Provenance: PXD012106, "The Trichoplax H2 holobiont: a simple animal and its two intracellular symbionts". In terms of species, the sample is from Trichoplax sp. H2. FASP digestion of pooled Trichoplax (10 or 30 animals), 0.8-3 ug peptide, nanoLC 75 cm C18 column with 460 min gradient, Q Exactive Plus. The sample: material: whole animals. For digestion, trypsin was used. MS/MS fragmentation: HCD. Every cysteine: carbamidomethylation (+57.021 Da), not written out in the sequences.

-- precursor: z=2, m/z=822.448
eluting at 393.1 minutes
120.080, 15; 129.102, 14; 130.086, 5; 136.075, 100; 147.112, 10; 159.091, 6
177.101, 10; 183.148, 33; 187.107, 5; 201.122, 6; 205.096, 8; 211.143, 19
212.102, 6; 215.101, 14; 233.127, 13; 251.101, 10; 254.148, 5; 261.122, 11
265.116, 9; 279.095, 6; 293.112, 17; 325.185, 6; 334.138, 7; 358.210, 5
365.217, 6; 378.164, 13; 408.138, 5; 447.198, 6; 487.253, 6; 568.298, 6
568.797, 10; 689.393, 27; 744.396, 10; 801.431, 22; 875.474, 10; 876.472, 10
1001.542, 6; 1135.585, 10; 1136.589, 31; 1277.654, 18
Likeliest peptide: GVPIFESLPEDIISK
How sure: good
Next best: none in contention
Mods: none
Calculated monoisotopic mass: 1642.8818 Da
Share of listed intensity explained: 19%
Bond coverage: 6 of 14
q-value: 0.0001
From protein: cGMP-dependent protein kinase (TRIADDRAFT_30101, B3S658)
Position in protein: 231-245
Measured neutral mass: 1642.881 Da
Order taken from the database: G1-V2, F5-E6, S7-L8, P9-S14
Identified fragments: 120.080: imm. F, 129.102: a2, 130.086: y1-NH3, 147.112: y1, 254.148: b3, 744.396: y13 2+, 801.431: y7, 1001.542: y9, 1277.654: y11
Apparently also in the isolation window: VDYEPYWPNLFAK [z=2] - 215.101: b2, 365.217: y3, 378.164: b3, 689.393: y6, 875.474: y7, 1135.585: y9